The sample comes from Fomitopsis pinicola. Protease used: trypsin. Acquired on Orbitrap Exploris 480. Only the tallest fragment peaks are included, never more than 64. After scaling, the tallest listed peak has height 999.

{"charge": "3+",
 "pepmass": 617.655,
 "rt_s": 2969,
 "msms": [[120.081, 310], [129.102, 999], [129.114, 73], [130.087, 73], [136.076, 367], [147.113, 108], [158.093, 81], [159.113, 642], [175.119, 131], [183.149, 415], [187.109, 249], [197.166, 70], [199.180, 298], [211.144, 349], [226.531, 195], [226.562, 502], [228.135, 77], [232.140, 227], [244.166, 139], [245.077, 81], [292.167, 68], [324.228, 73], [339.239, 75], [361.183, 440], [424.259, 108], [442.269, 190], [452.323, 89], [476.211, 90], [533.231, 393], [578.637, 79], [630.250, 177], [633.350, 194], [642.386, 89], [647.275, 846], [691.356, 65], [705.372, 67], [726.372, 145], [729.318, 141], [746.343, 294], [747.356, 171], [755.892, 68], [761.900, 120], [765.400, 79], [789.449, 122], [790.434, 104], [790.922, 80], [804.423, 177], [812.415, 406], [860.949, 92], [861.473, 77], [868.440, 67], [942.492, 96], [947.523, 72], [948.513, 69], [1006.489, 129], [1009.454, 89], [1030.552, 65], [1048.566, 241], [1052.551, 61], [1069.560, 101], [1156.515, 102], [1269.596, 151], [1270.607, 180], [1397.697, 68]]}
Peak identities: y15++ at 812.415 | Imm-F at 120.081 | y11++ at 633.350 | y13++ at 726.372 | y1+ at 175.119 | y14++ at 761.900 | y1-NH3+ at 158.093 | b15++ at 765.400 | y7+ at 861.473 | b2+ at 228.135 | Imm-R at 129.114 | y6+ at 705.372
Call: VQTAADGSFLRPASQFR
Posterior probability: 90%
Modified residues: none
Elemental formula: C81H127N25O25
Protein match: GST C-terminal domain-containing protein (FOMPIDRAFT_1022961, S8EBU6)
Neutral mass: 1849.943 Da
Order not shown by the fragments: V1-Q2, A5-D6, G7-L10, P12-Q15
Probable co-eluting peptide: SVTGTFTVPTPK/2 at m/z 617.84, with y1+ at 147.113 | b2+ at 187.109 | y2+ at 244.166 | y4+ at 442.269 | y6+ at 642.386 | y7+ at 789.449 | y9+ at 947.523 | y10+ at 1048.566